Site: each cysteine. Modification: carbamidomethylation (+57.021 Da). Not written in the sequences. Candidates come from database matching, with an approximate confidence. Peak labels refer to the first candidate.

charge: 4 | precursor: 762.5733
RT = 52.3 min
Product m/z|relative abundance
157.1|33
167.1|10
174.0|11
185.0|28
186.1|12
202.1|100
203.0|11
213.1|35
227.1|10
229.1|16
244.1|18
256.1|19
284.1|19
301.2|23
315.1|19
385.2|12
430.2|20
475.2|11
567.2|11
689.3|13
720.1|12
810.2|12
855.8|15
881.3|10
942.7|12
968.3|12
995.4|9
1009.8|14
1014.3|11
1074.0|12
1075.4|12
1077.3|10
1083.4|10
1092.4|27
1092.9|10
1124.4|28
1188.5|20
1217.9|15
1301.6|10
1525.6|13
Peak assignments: {"b2": 202.1, "b2-NH3": 185.0, "y19++": 1124.4, "b3": 301.2, "y4 or b4": 430.2, "y10": 1188.5, "y3": 315.1, "b3-NH3 or y5++": 284.1, "y2": 244.1, "y21++": 1217.9, "y17++": 1009.8, "y13": 1525.6, "y18++": 1074.0, "y12++": 720.1, "y5": 567.2, "a2": 174.0, "y2-NH3": 227.1, "y11": 1301.6}
Proposed sequence: SNVESPDATEEDFTSHIESEEM(ox)HDAPK
Confidence in the match: 98%
Other contenders: n/a
Formula: C125H187N33O54S; Precursor error: +0.6 ppm; Matched intensity: 54%; Bond coverage: 13 of 26; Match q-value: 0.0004

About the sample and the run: The digesting enzyme was trypsin. Fragmented using HCD. Fragment m/z values are accurate only to about 0.5.